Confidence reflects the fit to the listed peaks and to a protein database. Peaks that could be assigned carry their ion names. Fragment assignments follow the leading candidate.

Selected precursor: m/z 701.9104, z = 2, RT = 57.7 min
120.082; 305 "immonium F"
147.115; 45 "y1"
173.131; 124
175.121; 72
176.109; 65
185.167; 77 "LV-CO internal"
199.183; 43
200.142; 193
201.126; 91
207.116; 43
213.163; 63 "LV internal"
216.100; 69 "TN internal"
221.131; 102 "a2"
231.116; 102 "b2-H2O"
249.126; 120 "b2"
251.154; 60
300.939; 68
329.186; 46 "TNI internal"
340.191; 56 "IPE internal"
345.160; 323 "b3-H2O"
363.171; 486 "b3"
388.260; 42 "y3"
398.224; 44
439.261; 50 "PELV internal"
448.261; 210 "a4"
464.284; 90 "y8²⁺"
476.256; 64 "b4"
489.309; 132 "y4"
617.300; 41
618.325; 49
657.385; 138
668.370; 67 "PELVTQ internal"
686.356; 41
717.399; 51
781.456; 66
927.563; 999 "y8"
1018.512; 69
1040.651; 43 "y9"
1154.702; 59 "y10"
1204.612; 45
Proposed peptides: {"FTNIPELVTQLK": "99%"}
Elemental formula: C65H107N15O19
Monoisotopic mass: 1401.7868 Da
Precursor error: +13.9 ppm
Share of listed intensity explained: 73%
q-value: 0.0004
Stretches of unproven order: F1-T2, P5-V8, Q10-L11
Looks chimeric with: SLSVDWVLDASGR/2 at m/z 702.87, with 175.121 is y1, 201.126 is b2, 618.325 is y6, 717.399 is y7, 1018.512 is y9, 1204.612 is y11

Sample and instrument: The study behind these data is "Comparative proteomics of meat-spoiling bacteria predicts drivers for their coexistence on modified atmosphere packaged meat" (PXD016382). The peptides come from proteins digested with trypsin. Instrument: Q Exactive HF-X (fragmentation by HCD).